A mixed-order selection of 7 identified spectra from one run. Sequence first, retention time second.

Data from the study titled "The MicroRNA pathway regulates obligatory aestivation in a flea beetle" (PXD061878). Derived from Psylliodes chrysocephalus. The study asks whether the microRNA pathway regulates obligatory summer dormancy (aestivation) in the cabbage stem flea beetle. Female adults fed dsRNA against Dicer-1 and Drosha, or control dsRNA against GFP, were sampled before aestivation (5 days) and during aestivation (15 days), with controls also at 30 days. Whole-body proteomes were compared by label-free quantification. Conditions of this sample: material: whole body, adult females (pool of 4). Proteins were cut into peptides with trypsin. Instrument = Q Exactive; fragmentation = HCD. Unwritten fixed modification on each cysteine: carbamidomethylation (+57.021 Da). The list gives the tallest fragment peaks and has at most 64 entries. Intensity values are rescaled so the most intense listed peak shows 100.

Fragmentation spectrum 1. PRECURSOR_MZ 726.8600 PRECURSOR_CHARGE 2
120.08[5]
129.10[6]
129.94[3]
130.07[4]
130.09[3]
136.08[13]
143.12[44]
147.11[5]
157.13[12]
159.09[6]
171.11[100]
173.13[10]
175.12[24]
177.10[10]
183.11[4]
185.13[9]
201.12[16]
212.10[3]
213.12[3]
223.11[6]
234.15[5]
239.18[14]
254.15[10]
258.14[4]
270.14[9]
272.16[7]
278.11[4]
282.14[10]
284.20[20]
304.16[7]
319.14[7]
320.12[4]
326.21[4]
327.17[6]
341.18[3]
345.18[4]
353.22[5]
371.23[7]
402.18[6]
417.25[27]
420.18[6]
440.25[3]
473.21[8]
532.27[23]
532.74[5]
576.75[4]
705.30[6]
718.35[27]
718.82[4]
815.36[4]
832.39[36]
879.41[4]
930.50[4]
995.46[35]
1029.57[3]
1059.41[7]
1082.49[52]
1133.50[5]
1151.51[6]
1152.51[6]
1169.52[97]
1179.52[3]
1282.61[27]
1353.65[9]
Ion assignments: 136.08 is immonium Y, 143.12 is a2, 157.13 is internal AL-CO, 159.09 is immonium W, 171.11 is b2, 173.13 is internal LS-CO, 175.12 is y1, 183.11 is internal LS-H2O, 185.13 is internal AL, 201.12 is internal LS, 254.15 is internal ALS-H2O, 272.16 is internal ALS, 278.11 is internal YN, 284.20 is b3, 304.16 is y2, 353.22 is b4-H2O, 371.23 is b4, 417.25 is y3, 440.25 is b5-H2O, 532.27 is y4, 532.74 is y8-H2O++, 576.75 is y9-NH3++, 718.35 is y5, 815.36 is y6-NH3, 832.39 is y6, 995.46 is y7, 1082.49 is y8, 1151.51 is y9-H2O, 1152.51 is y9-H2O iso1, 1169.52 is y9, 1282.61 is y10, 1353.65 is y11
Peptide matches:
* VALSSYNWDLER, 99%
RT: 49.5 min

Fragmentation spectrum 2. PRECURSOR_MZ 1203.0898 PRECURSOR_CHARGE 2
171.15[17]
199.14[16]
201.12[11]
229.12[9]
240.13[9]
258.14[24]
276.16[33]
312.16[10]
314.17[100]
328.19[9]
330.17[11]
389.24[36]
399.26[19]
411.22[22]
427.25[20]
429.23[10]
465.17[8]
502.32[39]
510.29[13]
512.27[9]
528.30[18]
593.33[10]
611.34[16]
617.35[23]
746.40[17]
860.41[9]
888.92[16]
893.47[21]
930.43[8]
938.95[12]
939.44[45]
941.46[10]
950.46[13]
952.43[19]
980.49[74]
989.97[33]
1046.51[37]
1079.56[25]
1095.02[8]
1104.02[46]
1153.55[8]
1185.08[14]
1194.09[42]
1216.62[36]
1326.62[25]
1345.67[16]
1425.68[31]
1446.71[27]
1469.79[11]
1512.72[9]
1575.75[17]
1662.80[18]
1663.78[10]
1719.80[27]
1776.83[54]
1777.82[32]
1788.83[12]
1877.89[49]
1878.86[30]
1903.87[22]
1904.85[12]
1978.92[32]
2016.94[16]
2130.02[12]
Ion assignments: 171.15 is a2, 199.14 is b2, 201.12 is internal DL-CO, 229.12 is internal DL, 258.14 is y2-H2O, 276.16 is y2, 312.16 is internal DLT-H2O, 314.17 is b3, 328.19 is internal VDL, 330.17 is internal DLT, 389.24 is y3, 399.26 is a4, 427.25 is b4, 429.23 is internal VDLT, 502.32 is y4, 510.29 is b5-H2O, 528.30 is b5, 611.34 is b6-H2O, 617.35 is y5, 746.40 is y6, 860.41 is y15++, 888.92 is y16++, 893.47 is y7, 930.43 is y17-H2O++, 939.44 is y17++, 941.46 is b10-H2O, 952.43 is b18++, 980.49 is y8, 989.97 is y18++, 1046.51 is y19++, 1079.56 is y9, 1095.02 is y20-H2O++, 1104.02 is y20++, 1153.55 is y21++, 1194.09 is precursor-H2O++, 1216.62 is y10, 1326.62 is b13, 1345.67 is y11, 1425.68 is b14, 1446.71 is y12, 1512.72 is b15, 1575.75 is y13, 1662.80 is y14, 1719.80 is y15, 1776.83 is y16, 1788.83 is b17, 1877.89 is y17, 1903.87 is b18, 1978.92 is y18, 2016.94 is b19, 2130.02 is b20
Peptide matches:
* VVDLTTGGSETEHVSFEDLLEK, 99%
RT: 60.7 min

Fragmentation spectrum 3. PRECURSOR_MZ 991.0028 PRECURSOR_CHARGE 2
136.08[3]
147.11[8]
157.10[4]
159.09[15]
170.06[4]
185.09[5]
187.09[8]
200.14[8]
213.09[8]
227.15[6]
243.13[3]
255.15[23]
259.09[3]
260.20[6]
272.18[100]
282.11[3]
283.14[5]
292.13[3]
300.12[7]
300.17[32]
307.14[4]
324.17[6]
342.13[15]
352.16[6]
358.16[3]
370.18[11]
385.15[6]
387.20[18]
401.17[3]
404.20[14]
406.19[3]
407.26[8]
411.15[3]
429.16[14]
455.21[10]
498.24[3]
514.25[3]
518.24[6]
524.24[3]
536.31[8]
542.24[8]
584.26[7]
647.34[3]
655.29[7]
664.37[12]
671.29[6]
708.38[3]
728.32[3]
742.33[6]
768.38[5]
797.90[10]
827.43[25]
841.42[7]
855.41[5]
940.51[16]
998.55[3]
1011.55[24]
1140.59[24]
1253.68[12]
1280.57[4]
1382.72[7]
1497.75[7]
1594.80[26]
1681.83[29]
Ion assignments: 136.08 is immonium Y, 147.11 is y1, 157.10 is internal SP-CO, 159.09 is immonium W, 185.09 is internal SP, 213.09 is internal PD, 243.13 is internal EL, 260.20 is y2, 272.18 is a2, 282.11 is internal SPD-H2O, 292.13 is internal YQ, 300.12 is internal SPD, 300.17 is b2, 342.13 is internal PDE, 358.16 is internal DEL, 387.20 is b3, 407.26 is y3, 429.16 is internal SPDE, 455.21 is internal PDEL, 536.31 is y4, 584.26 is internal PDELE, 647.34 is y5-NH3, 655.29 is internal PDELEA, 664.37 is y5, 728.32 is b6, 797.90 is y13++, 827.43 is y6, 940.51 is y7, 1011.55 is y8, 1140.59 is y9, 1253.68 is y10, 1382.72 is y11, 1497.75 is y12, 1594.80 is y13, 1681.83 is y14
Peptide matches:
* WISPDELEALYQEFIK, 99%
RT: 89.6 min

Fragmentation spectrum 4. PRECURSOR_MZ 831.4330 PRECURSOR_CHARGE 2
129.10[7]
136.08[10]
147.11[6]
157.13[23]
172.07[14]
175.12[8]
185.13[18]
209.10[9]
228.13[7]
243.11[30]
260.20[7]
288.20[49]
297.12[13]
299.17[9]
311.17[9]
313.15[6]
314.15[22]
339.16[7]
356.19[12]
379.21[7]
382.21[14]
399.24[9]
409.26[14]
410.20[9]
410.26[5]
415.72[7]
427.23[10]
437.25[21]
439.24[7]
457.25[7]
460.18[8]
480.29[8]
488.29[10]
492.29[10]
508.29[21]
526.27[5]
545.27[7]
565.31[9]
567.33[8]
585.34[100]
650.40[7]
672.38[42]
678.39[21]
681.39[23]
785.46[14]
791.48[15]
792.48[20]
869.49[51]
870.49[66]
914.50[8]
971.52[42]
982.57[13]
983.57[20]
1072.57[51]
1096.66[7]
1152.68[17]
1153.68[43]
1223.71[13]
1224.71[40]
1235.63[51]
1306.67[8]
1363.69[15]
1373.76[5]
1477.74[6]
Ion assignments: 129.10 is y1-H2O, 136.08 is immonium Y, 147.11 is y1, 157.13 is a2, 185.13 is b2, 243.11 is internal NGA, 260.20 is y2, 299.17 is b3, 339.16 is b4-NH3, 356.19 is b4, 399.24 is a5, 410.20 is b5-NH3, 427.23 is b5, 439.24 is internal PPML, 488.29 is y4, 585.34 is y5, 672.38 is y6, 785.46 is y7, 914.50 is y8, 971.52 is y9, 1072.57 is y10, 1235.63 is y11, 1306.67 is y12, 1363.69 is y13, 1477.74 is y14
Peptide matches:
* ALNGAYTGEISPPMLK, 99%
Another precursor seems to contribute: VSLHAGLIPGQIADLR (2+, m/z 830.48): 175.12 is y1, 288.20 is y2, 437.25 is b4, 508.29 is b5, 565.31 is b6, 678.39 is b7, 791.48 is b8, 869.49 is y8, 982.57 is y9, 1152.68 is y11, 1223.71 is y12
RT: 50.5 min

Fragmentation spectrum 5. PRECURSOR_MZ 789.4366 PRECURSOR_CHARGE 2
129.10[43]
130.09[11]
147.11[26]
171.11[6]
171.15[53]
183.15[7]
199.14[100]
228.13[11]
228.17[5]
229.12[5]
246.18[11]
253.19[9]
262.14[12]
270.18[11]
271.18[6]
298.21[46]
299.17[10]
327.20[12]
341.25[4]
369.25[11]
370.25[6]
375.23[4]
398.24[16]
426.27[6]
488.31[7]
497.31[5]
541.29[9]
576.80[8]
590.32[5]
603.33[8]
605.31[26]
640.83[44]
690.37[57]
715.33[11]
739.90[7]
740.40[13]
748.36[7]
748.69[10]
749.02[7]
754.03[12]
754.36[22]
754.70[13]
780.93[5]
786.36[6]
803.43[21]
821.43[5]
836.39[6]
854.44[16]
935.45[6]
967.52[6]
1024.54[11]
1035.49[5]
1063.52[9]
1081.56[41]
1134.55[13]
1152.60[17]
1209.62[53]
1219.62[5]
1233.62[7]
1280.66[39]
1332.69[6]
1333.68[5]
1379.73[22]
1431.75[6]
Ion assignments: 129.10 is y1-H2O, 130.09 is y1-NH3, 147.11 is y1, 171.11 is internal VA, 171.15 is a2, 199.14 is b2, 228.13 is internal IN, 228.17 is y2-H2O, 246.18 is y2, 270.18 is internal VVA, 298.21 is b3, 299.17 is internal VAGA, 327.20 is internal VVAG, 341.25 is y3-H2O, 369.25 is b4, 426.27 is b5, 488.31 is y4, 497.31 is b6, 541.29 is y10++, 576.80 is y11++, 603.33 is y5, 605.31 is y12++, 640.83 is y13++, 690.37 is y14++, 739.90 is y15++, 740.40 is y6, 854.44 is y7, 967.52 is y8, 1024.54 is y9, 1081.56 is y10, 1152.60 is y11, 1209.62 is y12, 1280.66 is y13, 1332.69 is b14, 1379.73 is y14, 1431.75 is b15
Peptide matches:
* VVVAGAGGINHDELVK, 99%
RT: 27.2 min

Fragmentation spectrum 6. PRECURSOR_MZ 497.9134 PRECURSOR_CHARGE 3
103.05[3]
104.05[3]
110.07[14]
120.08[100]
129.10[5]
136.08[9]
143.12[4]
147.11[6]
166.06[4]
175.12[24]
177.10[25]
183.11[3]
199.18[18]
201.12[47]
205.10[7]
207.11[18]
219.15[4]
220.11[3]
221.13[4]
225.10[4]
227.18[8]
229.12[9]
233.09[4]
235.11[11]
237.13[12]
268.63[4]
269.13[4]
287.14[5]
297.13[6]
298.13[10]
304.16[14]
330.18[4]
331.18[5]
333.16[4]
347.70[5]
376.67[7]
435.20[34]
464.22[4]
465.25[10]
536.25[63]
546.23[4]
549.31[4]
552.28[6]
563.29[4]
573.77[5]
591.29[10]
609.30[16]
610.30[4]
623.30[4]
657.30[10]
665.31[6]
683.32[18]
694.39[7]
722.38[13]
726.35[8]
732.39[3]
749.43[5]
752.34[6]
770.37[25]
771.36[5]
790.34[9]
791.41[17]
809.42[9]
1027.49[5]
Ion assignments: 104.05 is immonium M, 110.07 is immonium H, 120.08 is immonium F, 175.12 is y1, 201.12 is a2, 205.10 is internal TM-CO, 207.11 is internal SF-CO, 225.10 is internal HS, 229.12 is b2, 233.09 is internal TM, 235.11 is internal SF, 237.13 is internal VH, 268.63 is y4++, 287.14 is y2-NH3, 304.16 is y2, 333.16 is y5-H2O++, 376.67 is y6-H2O++, 435.20 is y3, 465.25 is b4, 536.25 is y4, 552.28 is b5, 573.77 is y10-H2O++, 591.29 is b6-H2O, 609.30 is b6, 623.30 is y11-H2O++, 665.31 is y5-H2O, 683.32 is y5, 694.39 is a7, 722.38 is b7, 752.34 is y6-H2O, 791.41 is b8-H2O, 809.42 is b8, 1027.49 is y9
Peptide matches:
* DIVHSGLSFTMER, 99%
RT: 46.9 min

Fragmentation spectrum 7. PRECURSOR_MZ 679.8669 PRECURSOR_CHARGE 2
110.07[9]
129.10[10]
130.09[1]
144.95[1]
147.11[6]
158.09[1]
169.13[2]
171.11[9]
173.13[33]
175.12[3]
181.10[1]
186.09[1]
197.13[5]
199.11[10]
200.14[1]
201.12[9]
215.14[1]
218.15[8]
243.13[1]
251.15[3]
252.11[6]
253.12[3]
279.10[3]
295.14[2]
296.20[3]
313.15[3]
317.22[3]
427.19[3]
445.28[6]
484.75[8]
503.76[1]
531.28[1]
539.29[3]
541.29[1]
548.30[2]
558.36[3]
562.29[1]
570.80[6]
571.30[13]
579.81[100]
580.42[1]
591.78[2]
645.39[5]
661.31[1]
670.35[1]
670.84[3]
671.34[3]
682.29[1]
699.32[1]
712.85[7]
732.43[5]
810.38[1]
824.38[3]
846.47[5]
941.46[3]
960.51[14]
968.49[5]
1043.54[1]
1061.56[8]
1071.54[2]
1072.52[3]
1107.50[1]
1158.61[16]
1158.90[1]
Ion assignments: 129.10 is y1-H2O, 130.09 is y1-NH3, 147.11 is y1, 169.13 is internal VP-CO, 171.11 is internal IG, 173.13 is a2, 181.10 is internal PT-H2O, 197.13 is internal VP, 199.11 is internal PT, 200.14 is y2-H2O, 201.12 is b2, 218.15 is y2, 295.14 is internal PTN-H2O, 313.15 is internal PTN, 317.22 is y3, 427.19 is internal PTNN, 445.28 is y5, 531.28 is y11++, 558.36 is y6, 570.80 is y12-H2O++, 571.30 is y12-NH3++, 579.81 is y12++, 645.39 is y7, 732.43 is y8, 846.47 is y9, 960.51 is y10, 1043.54 is y11-H2O, 1061.56 is y11, 1158.61 is y12
Peptide matches:
* TVPTNNSSIGAVAK, 99%
RT: 21.5 min